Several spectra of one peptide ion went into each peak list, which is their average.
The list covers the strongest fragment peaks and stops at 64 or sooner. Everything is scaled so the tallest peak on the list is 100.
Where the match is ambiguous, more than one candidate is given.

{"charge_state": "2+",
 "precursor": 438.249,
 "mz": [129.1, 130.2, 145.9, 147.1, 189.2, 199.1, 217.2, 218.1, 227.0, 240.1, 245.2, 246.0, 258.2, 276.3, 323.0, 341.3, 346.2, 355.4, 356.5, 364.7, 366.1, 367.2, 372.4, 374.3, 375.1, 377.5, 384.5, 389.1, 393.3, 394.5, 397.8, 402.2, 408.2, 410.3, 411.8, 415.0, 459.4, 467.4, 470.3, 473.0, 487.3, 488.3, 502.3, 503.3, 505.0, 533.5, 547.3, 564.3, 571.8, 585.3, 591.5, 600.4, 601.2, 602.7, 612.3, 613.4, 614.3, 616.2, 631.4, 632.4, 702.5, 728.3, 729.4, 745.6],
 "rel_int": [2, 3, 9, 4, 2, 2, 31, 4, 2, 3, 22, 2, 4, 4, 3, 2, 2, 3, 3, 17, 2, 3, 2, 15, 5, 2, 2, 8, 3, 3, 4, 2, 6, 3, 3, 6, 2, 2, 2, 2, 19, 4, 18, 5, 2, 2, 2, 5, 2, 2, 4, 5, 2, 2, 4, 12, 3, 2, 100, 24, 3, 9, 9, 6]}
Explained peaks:
147.1 y1 +K
276.3 y2 +E
389.1 y3 +L
502.3 y4 +L
631.4 y5 +E
245.2 b2 +ML
374.3 b3 +E
487.3 b4 +L
600.4 b5 +L
129.1 y1-H2O
130.2 y1-NH3
258.2 y2-H2O
613.4 y5-H2O
217.2 a2
346.2 a3
375.1 b3 isotope
488.3 b4 isotope
503.3 y4 isotope
632.4 y5 isotope
Leading candidate: MLELLEK - confident
PTMs: none | Matched intensity: 65% | Backbone bonds with an ion: 5 of 6 | Order not fixed by the main ion series: M1-L2

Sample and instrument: Taxon: Schizosaccharomyces pombe. The method of fragmentation was CID. Fragment tolerance: 0.5 m/z.